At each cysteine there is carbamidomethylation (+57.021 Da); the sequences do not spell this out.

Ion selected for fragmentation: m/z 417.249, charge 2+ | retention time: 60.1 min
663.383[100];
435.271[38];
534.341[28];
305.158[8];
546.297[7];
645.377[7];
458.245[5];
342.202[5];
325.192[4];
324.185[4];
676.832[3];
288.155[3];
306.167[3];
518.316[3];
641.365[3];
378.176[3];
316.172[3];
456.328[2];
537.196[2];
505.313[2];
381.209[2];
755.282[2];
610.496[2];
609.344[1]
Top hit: GIEVIFR [high]
PTMs: none | Formula: C39H64N10O10 | Calculated mass: 832.4807 Da | Bond coverage: 3 of 6 | Protein match: Elongation factor 4 (lepA, A5FLU8) | Organism: Flavobacterium johnsoniae
Peaks accounted for: 663.383 y5 | 435.271 y3 | 534.341 y4 | 305.158 y2-NH3 | 645.377 y5-H2O | 342.202 int IEV | 641.365 b6-H2O | 381.209 b4-H2O

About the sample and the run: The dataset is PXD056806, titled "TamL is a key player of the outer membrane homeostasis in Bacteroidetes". Sample origin: Flavobacterium johnsoniae. Recorded for this sample: medium: CYE medium. Digestion enzyme: trypsin. The instrument used was timsTOF Pro.